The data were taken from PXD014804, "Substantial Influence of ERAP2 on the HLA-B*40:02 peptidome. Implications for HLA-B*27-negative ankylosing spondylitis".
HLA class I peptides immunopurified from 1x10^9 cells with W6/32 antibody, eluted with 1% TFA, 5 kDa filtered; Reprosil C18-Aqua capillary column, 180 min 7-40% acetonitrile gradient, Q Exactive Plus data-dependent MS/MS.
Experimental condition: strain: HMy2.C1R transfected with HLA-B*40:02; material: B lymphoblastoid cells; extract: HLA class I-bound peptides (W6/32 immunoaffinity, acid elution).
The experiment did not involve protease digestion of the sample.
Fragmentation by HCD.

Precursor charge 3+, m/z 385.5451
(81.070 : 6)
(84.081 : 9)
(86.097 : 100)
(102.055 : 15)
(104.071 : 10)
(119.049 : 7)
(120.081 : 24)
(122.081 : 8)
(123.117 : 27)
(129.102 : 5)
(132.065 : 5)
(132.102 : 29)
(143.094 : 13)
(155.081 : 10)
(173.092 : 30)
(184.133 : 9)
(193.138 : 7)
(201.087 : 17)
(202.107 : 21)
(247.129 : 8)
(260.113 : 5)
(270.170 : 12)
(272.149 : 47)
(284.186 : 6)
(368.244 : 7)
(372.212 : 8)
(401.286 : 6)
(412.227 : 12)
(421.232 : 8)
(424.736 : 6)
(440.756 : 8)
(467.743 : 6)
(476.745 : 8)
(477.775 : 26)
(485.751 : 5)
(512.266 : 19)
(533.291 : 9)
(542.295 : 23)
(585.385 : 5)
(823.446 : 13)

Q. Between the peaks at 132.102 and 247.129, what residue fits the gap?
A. The gap equals 115.027 and corresponds to aspartate (D), which has a residue mass of 115.027.

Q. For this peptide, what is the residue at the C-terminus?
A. L/I = leucine or isoleucine.

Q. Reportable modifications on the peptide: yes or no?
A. None to report.

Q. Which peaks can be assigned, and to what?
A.
- y1, 132.102
- y2, 247.129
- y7 2+, 477.775
- y8 2+, 542.295
- b2, 201.087
- b8 2+, 512.266
- y8-H2O 2+, 533.291
- b6-H2O 2+, 372.212
- a2, 173.092
- immonium K-NH3, 84.081
- immonium L/I, 86.097
- immonium E, 102.055
- immonium F, 120.081

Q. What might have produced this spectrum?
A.
* AEYRKLFDL | probable, 95%

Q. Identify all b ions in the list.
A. b2 and b8.